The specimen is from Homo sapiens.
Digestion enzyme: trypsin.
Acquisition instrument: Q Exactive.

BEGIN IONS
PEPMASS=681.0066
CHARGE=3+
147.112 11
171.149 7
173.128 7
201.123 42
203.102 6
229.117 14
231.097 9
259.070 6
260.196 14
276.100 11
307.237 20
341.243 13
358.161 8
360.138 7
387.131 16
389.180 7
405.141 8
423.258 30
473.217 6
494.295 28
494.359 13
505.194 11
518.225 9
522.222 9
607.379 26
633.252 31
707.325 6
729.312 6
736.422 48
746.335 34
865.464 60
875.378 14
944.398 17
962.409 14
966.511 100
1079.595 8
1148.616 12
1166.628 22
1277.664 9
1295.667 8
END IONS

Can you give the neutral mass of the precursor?
2039.998 Da = 3 × (m/z − 1.00728).

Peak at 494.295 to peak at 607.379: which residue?
Subtraction gives 113.084, which matches the residue mass of leucine or isoleucine (L/I) (113.084).

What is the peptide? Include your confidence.
DLEM[+15.9949]QIESLTEELAYLK (confidence 99%)

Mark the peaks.
y1	147.11
y2	260.20
y3	423.26
y4	494.30
y5	607.38
y6	736.42
y7	865.46
y8	966.51
y9	1079.60
y10	1166.63
y11	1295.67
b2	229.12
b3	358.16
b4	505.19
b5	633.25
b6	746.34
b7	875.38
b8	962.41
y10-H2O	1148.62
y11-H2O	1277.66
b6-NH3	729.31
b8-H2O	944.40
a2	201.12
internal-TE-CO	203.10
internal-TE	231.10
internal-M[+15.9949]Q	276.10
internal-TEE	360.14
internal-EM[+15.9949]Q-H2O	387.13
internal-EM[+15.9949]Q	405.14
internal-LEM[+15.9949]Q	518.23